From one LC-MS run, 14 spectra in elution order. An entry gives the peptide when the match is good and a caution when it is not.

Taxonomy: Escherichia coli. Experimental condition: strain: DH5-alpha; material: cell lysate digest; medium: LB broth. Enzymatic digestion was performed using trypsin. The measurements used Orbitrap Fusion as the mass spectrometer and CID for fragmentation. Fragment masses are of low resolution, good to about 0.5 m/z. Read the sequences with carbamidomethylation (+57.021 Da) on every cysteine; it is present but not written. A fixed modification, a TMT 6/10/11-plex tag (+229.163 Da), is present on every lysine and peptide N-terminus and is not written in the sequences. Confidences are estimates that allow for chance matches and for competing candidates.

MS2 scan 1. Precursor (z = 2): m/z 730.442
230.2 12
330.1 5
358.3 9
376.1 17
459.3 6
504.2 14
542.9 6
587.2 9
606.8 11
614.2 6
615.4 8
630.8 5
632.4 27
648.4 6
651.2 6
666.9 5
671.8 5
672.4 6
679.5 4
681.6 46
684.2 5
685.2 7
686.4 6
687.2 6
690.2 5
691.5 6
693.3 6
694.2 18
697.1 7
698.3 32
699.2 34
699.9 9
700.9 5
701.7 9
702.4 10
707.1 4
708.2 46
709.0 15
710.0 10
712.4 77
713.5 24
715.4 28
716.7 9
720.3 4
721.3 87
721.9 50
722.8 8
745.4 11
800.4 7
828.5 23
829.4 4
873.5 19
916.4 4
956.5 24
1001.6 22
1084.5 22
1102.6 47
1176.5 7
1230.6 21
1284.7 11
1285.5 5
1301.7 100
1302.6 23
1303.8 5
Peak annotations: [(376.1, "y(1)"), (504.2, "y(2)"), (632.4, "y(3)"), (745.4, "y(4)"), (873.5, "y(5)"), (1001.6, "y(6)"), (1102.6, "y(7)"), (459.3, "b(2)"), (587.2, "b(3)"), (715.4, "b(4)"), (828.5, "b(5)"), (956.5, "b(6)"), (1084.5, "b(7)"), (614.2, "y(3)-H2O"), (615.4, "y(3)-NH3"), (698.3, "b(4)-NH3"), (330.1, "a(1)"), (800.4, "a(5)"), (358.3, "b(1) or y(1)-H2O"), (721.3, "prec-H2O^2"), (829.4, "b(5) 13C")]
Rank 1: QTQQIQQK
Certainty: secure
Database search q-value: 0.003 | Order not fixed by the main ion series: none

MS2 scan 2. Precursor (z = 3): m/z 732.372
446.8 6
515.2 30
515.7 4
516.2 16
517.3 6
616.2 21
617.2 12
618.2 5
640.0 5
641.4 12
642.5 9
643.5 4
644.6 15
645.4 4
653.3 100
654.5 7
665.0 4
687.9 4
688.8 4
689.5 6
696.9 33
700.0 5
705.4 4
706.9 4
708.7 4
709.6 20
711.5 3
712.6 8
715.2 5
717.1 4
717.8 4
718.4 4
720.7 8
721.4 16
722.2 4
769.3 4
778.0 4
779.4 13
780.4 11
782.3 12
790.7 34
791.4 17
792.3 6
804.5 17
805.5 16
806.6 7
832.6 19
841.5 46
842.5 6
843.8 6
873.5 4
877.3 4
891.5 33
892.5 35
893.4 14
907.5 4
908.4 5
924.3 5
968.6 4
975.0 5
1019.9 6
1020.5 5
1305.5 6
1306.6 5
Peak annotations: [(515.2, "y(4)"), (616.2, "y(5)"), (779.4, "y(6)"), (907.5, "y(7)"), (653.3, "y(11)^2"), (778.0, "y(13)^2"), (641.4, "b(4)"), (804.5, "b(5)"), (891.5, "b(6)"), (790.7, "b(12)^2"), (873.5, "b(6)-H2O")]
Rank 1: QIGIYSPN(deam)GQQYTPQDR
Certainty: uncertain
Also possible: QIGIYSPNGQQ(deam)YTPQDR, outside chance; QIGIYSPNGQ(deam)QYTPQDR, outside chance
The peaks do not settle the modification site.

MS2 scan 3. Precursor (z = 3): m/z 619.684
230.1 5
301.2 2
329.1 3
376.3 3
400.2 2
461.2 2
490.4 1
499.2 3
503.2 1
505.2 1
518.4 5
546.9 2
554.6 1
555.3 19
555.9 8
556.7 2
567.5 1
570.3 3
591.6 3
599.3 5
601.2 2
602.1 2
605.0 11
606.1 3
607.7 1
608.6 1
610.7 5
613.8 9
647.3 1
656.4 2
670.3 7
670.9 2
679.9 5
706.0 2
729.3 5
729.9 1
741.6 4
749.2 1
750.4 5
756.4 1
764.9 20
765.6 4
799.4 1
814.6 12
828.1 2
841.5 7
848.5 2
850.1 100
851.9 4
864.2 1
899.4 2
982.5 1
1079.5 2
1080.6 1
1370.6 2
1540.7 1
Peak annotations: [(376.3, "y(1)"), (518.4, "y(3)"), (982.5, "y(8)"), (555.3, "y(9)^2"), (679.9, "y(11)^2"), (764.9, "y(13)^2"), (329.1, "b(1)"), (499.2, "b(3)"), (670.3, "b(11)^2"), (706.0, "b(12)^2"), (741.6, "b(13)^2"), (613.8, "prec-H2O^3")]
Rank 1: VAVFTQGANAEAAK with a sodium ion in place of a proton (+21.982 Da) (unlocalised)
Certainty: probable

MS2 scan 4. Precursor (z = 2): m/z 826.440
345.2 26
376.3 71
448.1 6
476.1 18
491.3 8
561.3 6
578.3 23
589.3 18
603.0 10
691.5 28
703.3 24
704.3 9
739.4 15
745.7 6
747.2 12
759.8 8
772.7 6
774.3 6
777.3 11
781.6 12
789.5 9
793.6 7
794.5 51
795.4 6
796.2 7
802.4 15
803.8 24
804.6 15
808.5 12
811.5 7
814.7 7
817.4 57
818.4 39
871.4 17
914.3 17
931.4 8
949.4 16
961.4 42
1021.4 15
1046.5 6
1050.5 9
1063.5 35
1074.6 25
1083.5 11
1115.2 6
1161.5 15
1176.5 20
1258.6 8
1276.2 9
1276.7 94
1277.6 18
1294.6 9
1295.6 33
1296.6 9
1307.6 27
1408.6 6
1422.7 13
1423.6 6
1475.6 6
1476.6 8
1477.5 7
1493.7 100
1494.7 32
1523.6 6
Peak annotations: [(376.3, "y(1)"), (491.3, "y(2)"), (578.3, "y(3)"), (691.5, "y(4)"), (949.4, "y(6)"), (1063.5, "y(7)"), (1176.5, "y(8)"), (1307.6, "y(9)"), (345.2, "b(1)"), (476.1, "b(2)"), (589.3, "b(3)"), (703.3, "b(4)"), (961.4, "b(6)"), (1074.6, "b(7)"), (1161.5, "b(8)"), (1276.7, "b(9)"), (802.4, "y(5)-H2O"), (931.4, "y(6)-H2O"), (1258.6, "b(9)-H2O"), (448.1, "a(2)"), (817.4, "prec-H2O^2"), (704.3, "b(4) 13C"), (1277.6, "b(9) 13C")]
Rank 1: DMLNEELSDK
Certainty: secure
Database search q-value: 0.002 | Order not fixed by the main ion series: none

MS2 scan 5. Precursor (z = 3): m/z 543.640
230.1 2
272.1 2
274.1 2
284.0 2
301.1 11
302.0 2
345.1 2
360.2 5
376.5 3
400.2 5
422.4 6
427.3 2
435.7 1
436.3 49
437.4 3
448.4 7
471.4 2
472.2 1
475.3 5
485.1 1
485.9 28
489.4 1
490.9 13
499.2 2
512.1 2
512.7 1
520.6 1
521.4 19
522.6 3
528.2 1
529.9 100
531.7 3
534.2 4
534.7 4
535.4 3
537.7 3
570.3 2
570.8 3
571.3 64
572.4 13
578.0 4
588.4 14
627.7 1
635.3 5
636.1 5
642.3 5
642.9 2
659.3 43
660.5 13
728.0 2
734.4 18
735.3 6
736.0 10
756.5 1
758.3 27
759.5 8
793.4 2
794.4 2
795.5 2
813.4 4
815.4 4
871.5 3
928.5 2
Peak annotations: [(360.2, "y(3)"), (475.3, "y(4)"), (588.4, "y(5)"), (659.3, "y(6)"), (758.3, "y(7)"), (448.4, "y(8)^2"), (529.9, "y(9)^2"), (571.3, "b(3)"), (734.4, "b(4)"), (871.5, "b(5)"), (436.3, "b(5)^2"), (485.9, "b(6)^2"), (521.4, "b(7)^2"), (728.0, "b(11)^2"), (570.3, "y(5)-H2O"), (642.3, "y(6)-NH3"), (572.4, "b(3) 13C"), (735.3, "b(4) 13C"), (759.5, "y(7) 13C")]
Rank 1: ILDYHVALDNAR
Certainty: secure
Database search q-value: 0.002 | Order not fixed by the main ion series: I1-D3, N10-A11

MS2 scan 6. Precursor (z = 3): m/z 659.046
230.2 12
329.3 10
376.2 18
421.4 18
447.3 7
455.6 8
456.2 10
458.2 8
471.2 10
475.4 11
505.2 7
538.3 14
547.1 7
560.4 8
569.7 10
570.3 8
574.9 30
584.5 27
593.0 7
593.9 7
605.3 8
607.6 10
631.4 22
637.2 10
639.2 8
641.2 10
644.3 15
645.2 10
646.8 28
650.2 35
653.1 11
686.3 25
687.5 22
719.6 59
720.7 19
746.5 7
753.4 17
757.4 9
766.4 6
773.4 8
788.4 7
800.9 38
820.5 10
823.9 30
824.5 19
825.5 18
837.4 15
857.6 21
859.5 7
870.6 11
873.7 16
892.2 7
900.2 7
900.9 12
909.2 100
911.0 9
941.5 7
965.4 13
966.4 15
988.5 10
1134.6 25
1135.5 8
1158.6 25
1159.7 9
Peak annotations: [(538.3, "y(4)"), (766.4, "y(6)"), (837.4, "y(7)"), (966.4, "y(8)"), (1134.6, "y(10)"), (788.4, "y(14)^2"), (823.9, "y(15)^2"), (329.3, "b(1)"), (471.2, "b(3)"), (584.5, "b(4)"), (421.4, "b(6)^2"), (505.2, "b(8)^2"), (569.7, "b(9)^2"), (605.3, "b(10)^2"), (719.6, "b(12)^2"), (800.9, "b(13)^2"), (857.6, "b(14)^2"), (900.9, "b(15)^2"), (892.2, "b(15)-H2O^2"), (653.1, "prec-H2O^3"), (1135.5, "y(10) 13C")]
Rank 1: VAAITRPAEAVEYISR
Certainty: secure
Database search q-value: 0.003 | Order not fixed by the main ion series: T5-R6, P7-A8, V11-E12

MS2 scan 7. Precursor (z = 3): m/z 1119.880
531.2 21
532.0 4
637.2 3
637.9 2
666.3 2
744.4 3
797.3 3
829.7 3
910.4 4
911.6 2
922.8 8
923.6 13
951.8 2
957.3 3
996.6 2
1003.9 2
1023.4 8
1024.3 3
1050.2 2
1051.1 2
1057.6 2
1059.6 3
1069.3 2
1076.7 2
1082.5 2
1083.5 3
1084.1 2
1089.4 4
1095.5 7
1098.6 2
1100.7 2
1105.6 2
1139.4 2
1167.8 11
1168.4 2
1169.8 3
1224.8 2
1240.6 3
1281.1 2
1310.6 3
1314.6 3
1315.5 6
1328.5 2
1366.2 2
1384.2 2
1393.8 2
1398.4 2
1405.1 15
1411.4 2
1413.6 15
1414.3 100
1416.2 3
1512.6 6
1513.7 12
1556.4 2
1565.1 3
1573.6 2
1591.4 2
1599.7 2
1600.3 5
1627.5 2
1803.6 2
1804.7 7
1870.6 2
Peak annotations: [(637.2, "y(5)"), (797.3, "y(6)"), (910.4, "y(7)"), (1023.4, "y(8)"), (1310.6, "y(11)"), (1512.6, "y(13)"), (1413.6, "y(26)^2"), (531.2, "b(3)"), (744.4, "b(11)^2"), (922.8, "b(16)^2"), (1059.6, "b(19)^2"), (1167.8, "b(21)^2"), (1556.4, "b(27)^2"), (1405.1, "y(26)-NH3^2 or y(26)-H2O^2"), (532.0, "b(3) 13C"), (911.6, "y(7) 13C"), (1024.3, "y(8) 13C")]
Rank 1: SVDPSRPVQYEGGGADTTATDIICPMYAR at M+1
Certainty: secure
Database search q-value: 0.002 | Order not fixed by the main ion series: S1-D3, P4-E11, G12-D16, T20-D21, P25-Y27, A28-R29

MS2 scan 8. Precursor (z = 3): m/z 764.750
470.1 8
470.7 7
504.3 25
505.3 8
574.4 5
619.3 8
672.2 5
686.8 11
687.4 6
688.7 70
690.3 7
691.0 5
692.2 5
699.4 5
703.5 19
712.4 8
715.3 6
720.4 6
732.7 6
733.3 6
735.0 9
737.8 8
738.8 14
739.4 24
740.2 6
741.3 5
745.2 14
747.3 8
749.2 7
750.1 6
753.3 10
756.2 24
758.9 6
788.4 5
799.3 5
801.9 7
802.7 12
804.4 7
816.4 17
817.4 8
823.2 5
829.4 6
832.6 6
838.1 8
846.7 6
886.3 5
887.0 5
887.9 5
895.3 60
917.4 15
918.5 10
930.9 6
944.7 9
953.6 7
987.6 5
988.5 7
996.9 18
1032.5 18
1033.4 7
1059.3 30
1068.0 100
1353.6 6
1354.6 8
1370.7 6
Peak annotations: [(504.3, "y(3)"), (619.3, "y(4)"), (804.4, "y(6)"), (917.4, "y(7)"), (739.4, "y(12)^2"), (996.9, "y(17)^2"), (687.4, "b(5)"), (816.4, "b(6)"), (688.7, "b(11)^2"), (745.2, "b(12)^2"), (801.9, "b(13)^2"), (799.3, "b(6)-NH3"), (895.3, "b(15)^2 or b(7)-H2O"), (505.3, "y(3) 13C"), (817.4, "b(6) 13C"), (918.5, "y(7) 13C")]
Rank 1: ASNQGEPVILDINADAGK with a sodium ion in place of a proton (+21.982 Da); the site is not settled
Certainty: uncertain

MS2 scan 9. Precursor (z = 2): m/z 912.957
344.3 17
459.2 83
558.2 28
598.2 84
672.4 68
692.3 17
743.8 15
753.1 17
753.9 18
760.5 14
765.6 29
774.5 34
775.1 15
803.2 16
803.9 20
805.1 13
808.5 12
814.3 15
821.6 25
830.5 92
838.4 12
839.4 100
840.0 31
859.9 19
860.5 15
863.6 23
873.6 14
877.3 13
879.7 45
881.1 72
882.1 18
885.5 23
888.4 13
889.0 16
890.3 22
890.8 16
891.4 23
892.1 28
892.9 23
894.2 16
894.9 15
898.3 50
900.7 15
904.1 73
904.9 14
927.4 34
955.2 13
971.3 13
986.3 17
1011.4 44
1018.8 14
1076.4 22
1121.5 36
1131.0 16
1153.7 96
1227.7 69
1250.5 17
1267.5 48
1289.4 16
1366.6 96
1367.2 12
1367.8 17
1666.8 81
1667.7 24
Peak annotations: [(598.2, "y(4)"), (814.3, "y(6)"), (927.4, "y(7)"), (1267.5, "y(10)"), (1366.6, "y(11)"), (344.3, "b(1)"), (459.2, "b(2)"), (558.2, "b(3)"), (672.4, "b(4)"), (898.3, "b(6)"), (1011.4, "b(7)"), (1227.7, "b(9)"), (692.3, "b(10)^2"), (830.5, "b(12)^2"), (1250.5, "y(10)-NH3"), (904.1, "prec-H2O^2")]
Rank 1: NDVNPEITDRFEF
Certainty: secure
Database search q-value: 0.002 | Order not fixed by the main ion series: P5-E6, T8-D9, F11-E12

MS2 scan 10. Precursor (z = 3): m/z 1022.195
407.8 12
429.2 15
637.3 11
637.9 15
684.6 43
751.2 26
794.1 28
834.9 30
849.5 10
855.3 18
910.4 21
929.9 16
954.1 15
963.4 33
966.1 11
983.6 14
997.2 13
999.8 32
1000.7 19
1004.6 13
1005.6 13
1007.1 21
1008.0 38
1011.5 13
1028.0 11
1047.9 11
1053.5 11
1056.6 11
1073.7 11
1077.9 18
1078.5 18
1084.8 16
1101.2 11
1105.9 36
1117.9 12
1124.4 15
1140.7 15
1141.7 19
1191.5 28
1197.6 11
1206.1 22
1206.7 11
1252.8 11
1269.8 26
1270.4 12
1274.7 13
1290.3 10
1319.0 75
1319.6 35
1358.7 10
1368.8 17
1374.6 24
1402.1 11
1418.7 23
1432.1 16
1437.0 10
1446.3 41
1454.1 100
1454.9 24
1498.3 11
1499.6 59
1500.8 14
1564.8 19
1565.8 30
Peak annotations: [(684.6, "y(6)"), (910.4, "y(8)"), (1011.5, "y(9)"), (1140.7, "y(10)"), (1269.8, "y(11)"), (1368.8, "y(12)"), (1564.8, "y(14)"), (1105.9, "y(20)^2"), (1206.1, "y(22)^2"), (1270.4, "y(23)^2"), (1319.0, "y(24)^2"), (429.2, "b(2)"), (855.3, "b(6)"), (1053.5, "b(8)"), (1252.8, "b(10)"), (963.4, "b(16)^2"), (1028.0, "b(17)^2"), (1078.5, "b(18)^2"), (1191.5, "b(20)^2"), (954.1, "b(16)-H2O^2"), (1437.0, "b(25)-H2O^2")]
Rank 1: AQPEAEVVAQPEPVVEETPEPVAIER + a sodium ion in place of a proton (+21.982 Da) (site open)
Certainty: probable

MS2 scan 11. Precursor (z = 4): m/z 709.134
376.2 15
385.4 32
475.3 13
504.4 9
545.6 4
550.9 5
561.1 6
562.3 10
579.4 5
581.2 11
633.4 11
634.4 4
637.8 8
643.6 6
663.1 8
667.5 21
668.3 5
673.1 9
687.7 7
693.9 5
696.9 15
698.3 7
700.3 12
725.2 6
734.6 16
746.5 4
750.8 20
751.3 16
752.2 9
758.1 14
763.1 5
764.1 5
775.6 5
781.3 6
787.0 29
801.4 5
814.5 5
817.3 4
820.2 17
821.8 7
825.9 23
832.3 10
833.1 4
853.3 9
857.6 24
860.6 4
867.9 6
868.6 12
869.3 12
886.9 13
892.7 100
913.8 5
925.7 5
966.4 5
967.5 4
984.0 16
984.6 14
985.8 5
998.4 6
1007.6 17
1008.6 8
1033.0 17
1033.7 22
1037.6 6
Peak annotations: no ion series assigned
Rank 1: no confident match

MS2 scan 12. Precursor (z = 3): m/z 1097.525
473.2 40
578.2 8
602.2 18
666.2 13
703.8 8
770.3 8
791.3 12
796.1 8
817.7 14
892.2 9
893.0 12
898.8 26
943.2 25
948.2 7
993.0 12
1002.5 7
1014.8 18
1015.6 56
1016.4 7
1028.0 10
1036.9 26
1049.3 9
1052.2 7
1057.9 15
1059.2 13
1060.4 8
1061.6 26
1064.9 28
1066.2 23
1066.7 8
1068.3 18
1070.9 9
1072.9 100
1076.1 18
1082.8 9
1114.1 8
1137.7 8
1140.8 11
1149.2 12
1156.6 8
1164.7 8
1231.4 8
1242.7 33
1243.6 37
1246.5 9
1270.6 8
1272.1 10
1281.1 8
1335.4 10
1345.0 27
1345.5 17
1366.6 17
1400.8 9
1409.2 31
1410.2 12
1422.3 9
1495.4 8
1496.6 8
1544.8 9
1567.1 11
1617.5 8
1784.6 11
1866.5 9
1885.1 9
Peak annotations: [(473.2, "y(2)"), (602.2, "y(3)"), (578.2, "y(8)^2"), (1242.7, "y(9)"), (703.8, "y(10)^2"), (817.7, "y(13)^2"), (1495.4, "b(11)"), (892.2, "b(14)^2"), (943.2, "b(15)^2"), (1068.3, "b(17)^2"), (1231.4, "b(20)^2"), (1345.0, "b(22)^2"), (1409.2, "b(23)^2"), (1137.7, "y(8)-H2O"), (1015.6, "b(16)-H2O^2"), (1335.4, "b(22)-H2O^2"), (1496.6, "b(11) 13C")]
Rank 1: SPDQYGDN(deam)CEVCGATYSPTELIEPK at M+1
Certainty: uncertain
Also possible: SPDQ(deam)YGDNCEVCGATYSPTELIEPK at M+1, outside chance

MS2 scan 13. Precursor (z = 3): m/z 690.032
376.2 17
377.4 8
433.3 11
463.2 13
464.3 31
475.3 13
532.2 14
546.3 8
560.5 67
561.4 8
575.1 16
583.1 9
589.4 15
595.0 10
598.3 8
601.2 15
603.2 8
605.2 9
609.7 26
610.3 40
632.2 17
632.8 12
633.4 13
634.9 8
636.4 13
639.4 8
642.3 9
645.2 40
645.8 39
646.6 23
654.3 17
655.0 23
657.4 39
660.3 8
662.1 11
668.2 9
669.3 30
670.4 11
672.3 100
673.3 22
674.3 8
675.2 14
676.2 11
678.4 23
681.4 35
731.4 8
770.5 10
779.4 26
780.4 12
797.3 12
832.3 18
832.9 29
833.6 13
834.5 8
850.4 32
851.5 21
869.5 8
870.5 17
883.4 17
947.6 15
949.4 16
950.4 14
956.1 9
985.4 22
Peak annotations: [(632.2, "y(5)"), (779.4, "y(6)"), (850.4, "y(7)"), (949.4, "y(8)"), (475.3, "y(8)^2"), (642.3, "b(4)"), (560.5, "b(8)^2"), (610.3, "b(9)^2"), (645.2, "b(10)^2"), (947.6, "b(15)^2"), (780.4, "y(6) 13C"), (851.5, "y(7) 13C")]
Rank 1: QGLNSENFVAFNLTER
Certainty: probable
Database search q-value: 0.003 | Order not fixed by the main ion series: Q1-N4, S5-F8, N12-E15

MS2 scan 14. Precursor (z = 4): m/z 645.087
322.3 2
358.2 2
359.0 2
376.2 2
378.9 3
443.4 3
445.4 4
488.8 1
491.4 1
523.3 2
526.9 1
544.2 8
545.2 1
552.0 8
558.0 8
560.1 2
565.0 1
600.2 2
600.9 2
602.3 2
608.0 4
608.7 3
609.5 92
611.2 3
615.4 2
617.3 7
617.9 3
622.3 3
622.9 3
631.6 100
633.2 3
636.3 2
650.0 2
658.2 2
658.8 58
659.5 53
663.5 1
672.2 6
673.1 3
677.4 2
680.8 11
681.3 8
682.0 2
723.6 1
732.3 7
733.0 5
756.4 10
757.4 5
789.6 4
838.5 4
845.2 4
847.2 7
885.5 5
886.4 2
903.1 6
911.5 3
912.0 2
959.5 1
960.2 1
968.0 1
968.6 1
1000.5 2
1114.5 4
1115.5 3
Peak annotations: [(523.3, "y(6)^2"), (552.0, "y(7)^2"), (609.5, "y(8)^2"), (658.8, "y(9)^2"), (732.3, "y(10)^2"), (789.6, "y(11)^2"), (911.5, "y(13)^2"), (544.2, "b(2)"), (756.4, "b(4)"), (885.5, "b(5)"), (1114.5, "b(7)"), (631.6, "b(8)^2"), (680.8, "b(9)^2"), (845.2, "b(12)^2"), (615.4, "a(3)"), (545.2, "b(2) 13C"), (757.4, "b(4) 13C"), (886.4, "b(5) 13C"), (1115.5, "b(7) 13C")]
Rank 1: QWVIEDNFVN(deam)GRPDWDK
Certainty: probable
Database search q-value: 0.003 | Order not fixed by the main ion series: Q1-W2, V3-I4, P13-K17